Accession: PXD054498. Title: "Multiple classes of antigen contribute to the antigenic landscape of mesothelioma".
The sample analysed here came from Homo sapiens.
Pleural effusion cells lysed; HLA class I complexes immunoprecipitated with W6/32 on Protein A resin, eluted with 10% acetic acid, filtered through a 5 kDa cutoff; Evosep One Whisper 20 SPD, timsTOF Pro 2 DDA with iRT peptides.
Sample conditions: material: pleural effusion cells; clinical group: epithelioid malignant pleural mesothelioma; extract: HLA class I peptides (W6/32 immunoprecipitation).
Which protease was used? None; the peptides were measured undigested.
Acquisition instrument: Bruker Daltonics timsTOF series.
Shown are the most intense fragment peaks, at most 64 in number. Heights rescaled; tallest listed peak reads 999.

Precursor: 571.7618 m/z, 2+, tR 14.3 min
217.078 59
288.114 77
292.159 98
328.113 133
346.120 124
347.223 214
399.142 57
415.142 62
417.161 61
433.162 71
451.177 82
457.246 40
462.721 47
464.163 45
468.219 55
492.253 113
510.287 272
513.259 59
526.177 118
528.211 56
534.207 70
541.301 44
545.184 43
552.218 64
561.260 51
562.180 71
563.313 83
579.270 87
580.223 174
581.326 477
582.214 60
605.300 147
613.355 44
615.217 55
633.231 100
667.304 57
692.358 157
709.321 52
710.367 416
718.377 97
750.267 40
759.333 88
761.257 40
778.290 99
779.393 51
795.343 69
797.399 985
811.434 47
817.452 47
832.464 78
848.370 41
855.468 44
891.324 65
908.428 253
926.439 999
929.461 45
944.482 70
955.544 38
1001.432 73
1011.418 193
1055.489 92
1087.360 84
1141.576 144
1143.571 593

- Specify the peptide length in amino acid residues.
  10 amino acid residues.

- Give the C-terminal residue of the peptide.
  L/I (leucine or isoleucine).

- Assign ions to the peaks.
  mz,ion
347.223,y3 +KSL
510.287,y4 +Y
581.326,y5 +A
710.367,y6 +E
797.399,y7 +S
926.439,y8 +E
1055.489,y9 +E
217.078,b2 +SE
346.120,b3 +E
633.231,b6 +SEA
1011.418,b9 +YKS
563.313,y5-H2O
692.358,y6-H2O
779.393,y7-H2O
908.428,y8-H2O
328.113,b3-H2O
415.142,b4-H2O
615.217,b6-H2O
778.290,b7-H2O
288.114,int. SEA
292.159,int. YK
417.161,int. ESEA
451.177,int. SEAY

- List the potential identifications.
  SEESEAYKSL [0.99]

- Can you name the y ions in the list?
  y3, y4, y5, y6, y7, y8 and y9.

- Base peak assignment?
  m/z 926.439 is identified as y8, representing the last 8 residues (ESEAYKSL), charge 1+.

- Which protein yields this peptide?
  Replication termination factor 2 (RTF2, Q9BY42), residues 272 to 281.